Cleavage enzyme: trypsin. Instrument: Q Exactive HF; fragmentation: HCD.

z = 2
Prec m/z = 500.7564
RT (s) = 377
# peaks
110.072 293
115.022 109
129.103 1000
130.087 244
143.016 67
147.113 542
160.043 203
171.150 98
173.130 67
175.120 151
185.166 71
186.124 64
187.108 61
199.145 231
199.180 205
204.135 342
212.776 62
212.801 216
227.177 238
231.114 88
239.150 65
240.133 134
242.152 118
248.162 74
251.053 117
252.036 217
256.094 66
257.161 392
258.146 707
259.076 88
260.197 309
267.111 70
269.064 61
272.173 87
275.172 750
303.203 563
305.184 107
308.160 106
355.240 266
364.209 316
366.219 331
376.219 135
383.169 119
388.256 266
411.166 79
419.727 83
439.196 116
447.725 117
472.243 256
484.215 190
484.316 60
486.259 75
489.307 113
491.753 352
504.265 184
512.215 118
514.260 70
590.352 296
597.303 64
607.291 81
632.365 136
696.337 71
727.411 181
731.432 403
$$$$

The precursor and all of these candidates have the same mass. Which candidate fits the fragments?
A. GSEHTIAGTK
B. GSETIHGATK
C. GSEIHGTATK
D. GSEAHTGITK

A fits best.

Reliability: confident
Peak labels:
- 147.113: y1 +K
- 248.162: y2 +T
- 305.184: y3 +G
- 376.219: y4 +A
- 489.307: y5 +I
- 590.352: y6 +T
- 727.411: y7 +H
- 364.209: y7 2+
- 472.243: y9 2+ +SE
- 411.166: b4
- 512.215: b5 +T
- 696.337: b7 +IA
- 129.103: y1-H2O
- 130.087: y1-NH3
- 419.727: y8-H2O 2+
- 256.094: b3-H2O
- 607.291: b6-H2O
- 383.169: a4
- 484.215: a5
- 491.753: p-H2O 2+
- 242.152: int. IAG
- 110.072: immonium H